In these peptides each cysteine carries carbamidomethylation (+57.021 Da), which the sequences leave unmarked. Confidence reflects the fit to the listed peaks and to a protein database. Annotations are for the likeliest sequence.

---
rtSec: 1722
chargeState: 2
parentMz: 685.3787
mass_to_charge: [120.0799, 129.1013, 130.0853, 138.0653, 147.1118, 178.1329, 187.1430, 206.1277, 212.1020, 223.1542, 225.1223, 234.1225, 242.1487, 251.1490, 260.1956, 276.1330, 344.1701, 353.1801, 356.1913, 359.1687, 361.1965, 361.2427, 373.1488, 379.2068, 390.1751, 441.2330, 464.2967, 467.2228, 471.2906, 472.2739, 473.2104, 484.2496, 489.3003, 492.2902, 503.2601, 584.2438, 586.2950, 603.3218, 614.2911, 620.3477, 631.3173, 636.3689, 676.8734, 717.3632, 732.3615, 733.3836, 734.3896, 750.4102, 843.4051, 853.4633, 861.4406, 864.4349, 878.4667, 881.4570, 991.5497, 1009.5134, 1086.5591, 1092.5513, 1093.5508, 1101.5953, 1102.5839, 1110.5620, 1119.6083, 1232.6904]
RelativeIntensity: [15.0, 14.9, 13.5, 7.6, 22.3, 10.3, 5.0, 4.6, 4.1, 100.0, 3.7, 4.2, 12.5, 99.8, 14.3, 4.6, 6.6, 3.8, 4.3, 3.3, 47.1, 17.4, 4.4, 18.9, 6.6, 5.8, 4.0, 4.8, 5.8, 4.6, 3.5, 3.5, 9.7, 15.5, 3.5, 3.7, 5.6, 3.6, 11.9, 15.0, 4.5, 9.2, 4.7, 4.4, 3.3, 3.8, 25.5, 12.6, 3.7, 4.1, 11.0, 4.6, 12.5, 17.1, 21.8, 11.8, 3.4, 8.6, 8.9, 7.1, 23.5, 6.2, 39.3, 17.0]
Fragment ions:
mz,ion
147.11,y1 +K
260.20,y2 +L
361.24,y3 +T
489.30,y4 +Q
636.37,y5 +F
750.41,y6 +N
878.47,y7 +Q
991.55,y8 +L
1119.61,y9 +Q
1232.69,y10 +L
251.15,b2 +HL
379.21,b3 +Q
492.29,b4 +L
620.35,b5 +Q
734.39,b6 +N
881.46,b7 +F
441.23,b7++
1009.51,b8 +Q
1110.56,b9 +T
129.10,y1-H2O
130.09,y1-NH3
471.29,y4-H2O
472.27,y4-NH3
733.38,y6-NH3
861.44,y7-NH3
1101.60,y9-H2O
1102.58,y9-NH3
361.20,b3-H2O
603.32,b5-NH3
717.36,b6-NH3
864.43,b7-NH3
1092.55,b9-H2O
223.15,a2
464.30,a4
853.46,a7
242.15,int. LQ
276.13,int. FQ
356.19,int. LQN
390.18,int. QNF
484.25,int. QLQN
503.26,int. LQNF
120.08,immonium F
1093.55,b9-H2O isotope
Hits:
1. HLQLQNFQTLK (prob. 99%)
Mods: none | Explained intensity: 87% | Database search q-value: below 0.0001 | Organism: Flavobacterium johnsoniae

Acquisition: The sample is from Flavobacterium johnsoniae UW101. Sample details: strain: UW101; material: soluble fraction; extract: SDS-PAGE gel bands, trypsin digest. Digestion was done with trypsin. Data were collected on Orbitrap Fusion Lumos.